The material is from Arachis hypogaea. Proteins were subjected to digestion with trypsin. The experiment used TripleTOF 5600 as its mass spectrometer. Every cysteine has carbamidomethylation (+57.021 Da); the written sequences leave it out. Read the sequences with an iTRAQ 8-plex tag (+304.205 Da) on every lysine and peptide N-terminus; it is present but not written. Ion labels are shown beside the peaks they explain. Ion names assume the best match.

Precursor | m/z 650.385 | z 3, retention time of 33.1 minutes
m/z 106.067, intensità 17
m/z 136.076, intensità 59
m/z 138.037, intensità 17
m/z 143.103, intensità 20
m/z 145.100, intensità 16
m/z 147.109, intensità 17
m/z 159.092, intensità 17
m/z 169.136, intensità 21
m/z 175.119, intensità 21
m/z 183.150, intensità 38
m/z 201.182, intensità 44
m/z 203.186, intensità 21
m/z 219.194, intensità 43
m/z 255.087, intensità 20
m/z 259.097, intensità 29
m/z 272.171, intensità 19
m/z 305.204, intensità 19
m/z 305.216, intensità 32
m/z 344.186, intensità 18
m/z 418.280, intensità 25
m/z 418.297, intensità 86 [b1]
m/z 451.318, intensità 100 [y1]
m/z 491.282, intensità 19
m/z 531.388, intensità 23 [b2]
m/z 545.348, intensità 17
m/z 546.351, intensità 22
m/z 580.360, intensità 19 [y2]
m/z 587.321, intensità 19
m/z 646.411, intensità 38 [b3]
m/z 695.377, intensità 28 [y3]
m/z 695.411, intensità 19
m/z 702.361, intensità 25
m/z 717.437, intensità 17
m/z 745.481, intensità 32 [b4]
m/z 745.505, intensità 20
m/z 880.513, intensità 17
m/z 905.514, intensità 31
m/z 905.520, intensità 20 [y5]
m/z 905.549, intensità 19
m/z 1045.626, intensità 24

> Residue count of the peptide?
12 residues.

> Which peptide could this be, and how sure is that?
IIN[Deamidated]VIGEPIDEK
Probability: 99%

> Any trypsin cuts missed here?
Count: 0.

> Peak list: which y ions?
y1, y2, y3 and y5.